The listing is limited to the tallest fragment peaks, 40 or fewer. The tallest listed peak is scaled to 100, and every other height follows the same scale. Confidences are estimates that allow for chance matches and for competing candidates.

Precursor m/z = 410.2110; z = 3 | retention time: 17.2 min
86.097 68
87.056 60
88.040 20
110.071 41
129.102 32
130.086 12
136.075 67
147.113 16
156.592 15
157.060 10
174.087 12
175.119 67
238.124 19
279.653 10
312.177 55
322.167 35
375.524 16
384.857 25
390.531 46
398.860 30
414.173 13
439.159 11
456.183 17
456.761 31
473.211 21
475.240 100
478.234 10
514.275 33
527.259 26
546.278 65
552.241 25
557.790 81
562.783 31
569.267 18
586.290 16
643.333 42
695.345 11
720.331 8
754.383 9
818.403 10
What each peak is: 175.12 [y1 +R], 312.18 [y2 +H], 156.59 [y2 2+], 475.24 [y3 +Y], 238.12 [y3 2+], 546.28 [y4 +A], 643.33 [y5 +P], 322.17 [y5 2+], 456.76 [y7 2+ +RL], 514.28 [y8 2+ +D], 557.79 [y9 2+ +S], 473.21 [b4], 586.29 [b5 +L], 754.38 [b7 +PA], 456.18 [b4-NH3], 569.27 [b5-NH3], 87.06 [a1], 174.09 [a2], 86.10 [L/I immonium], 88.04 [D immonium], 110.07 [H immonium], 136.08 [Y immonium]
Assignment: NSDRLPAYHR
Match confidence: 0.99
Modifications: none; Elemental formula: C52H81N19O16; Calculated mass: 1227.6109 Da; Error: +0.2 ppm; Cleavages seen: 9 of 9; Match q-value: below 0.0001; Measured neutral mass: 1227.611 Da

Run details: Sample: Maribacter sp. MAR_2009_72. Conditions of this sample: strain: MAR_2009_72 (DSM 29384); material: cells; medium: HaHa_100V with 0.3 g/L casamino acids; treatment: galactose; dose: 2 g/L; time: harvest at OD600 0.25. Digestion of the proteins employed trypsin. Instrument: Q Exactive HF (fragmentation by HCD).